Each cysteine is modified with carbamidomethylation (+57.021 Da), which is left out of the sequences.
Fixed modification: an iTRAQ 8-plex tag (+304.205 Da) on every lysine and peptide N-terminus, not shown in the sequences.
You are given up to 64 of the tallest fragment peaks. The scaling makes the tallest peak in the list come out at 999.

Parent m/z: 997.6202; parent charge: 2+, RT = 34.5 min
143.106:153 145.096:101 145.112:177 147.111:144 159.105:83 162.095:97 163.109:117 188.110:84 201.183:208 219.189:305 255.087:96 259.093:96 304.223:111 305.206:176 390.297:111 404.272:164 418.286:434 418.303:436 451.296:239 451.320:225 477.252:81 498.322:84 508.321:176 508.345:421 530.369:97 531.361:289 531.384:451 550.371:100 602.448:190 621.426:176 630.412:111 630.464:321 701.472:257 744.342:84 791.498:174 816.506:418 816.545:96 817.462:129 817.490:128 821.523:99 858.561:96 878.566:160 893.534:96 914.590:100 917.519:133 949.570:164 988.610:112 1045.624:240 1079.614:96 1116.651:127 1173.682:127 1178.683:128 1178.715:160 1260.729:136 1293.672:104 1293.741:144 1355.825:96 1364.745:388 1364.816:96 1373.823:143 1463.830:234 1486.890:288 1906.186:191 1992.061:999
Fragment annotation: 451.320 -> y(1) +K | 508.345 -> y(2) +G | 621.426 -> y(3) +I | 878.566 -> y(6) +GSL | 1178.715 -> y(9) +TQA | 1293.741 -> y(10) +D | 1463.830 -> y(12) +VA | 418.303 -> b(1) +L | 531.384 -> b(2) +L | 630.464 -> b(3) +V | 816.506 -> b(5) +AD | 1045.624 -> b(7) +TQ | 1116.651 -> b(8) +A | 1173.682 -> b(9) +G | 1260.729 -> b(10) +S | 1373.823 -> b(11) +L | 1486.890 -> b(12) +I | 390.297 -> a(1) | 602.448 -> a(3) | 988.610 -> precursor-H2O++
Candidates:
1. LLVADTQAGSLIGK 0.99
Chemical formula: C75[13C]14H156N22[15N]2O26 | Monoisotopic mass: 1993.2033 Da | Error: +11.3 ppm | Explained intensity: 39% | Backbone bonds with an ion: 12 of 13 | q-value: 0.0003

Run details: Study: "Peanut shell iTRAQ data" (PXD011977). In terms of species, the sample is from Arachis hypogaea. Digestion was done with trypsin. Instrument for these spectra: TripleTOF 5600.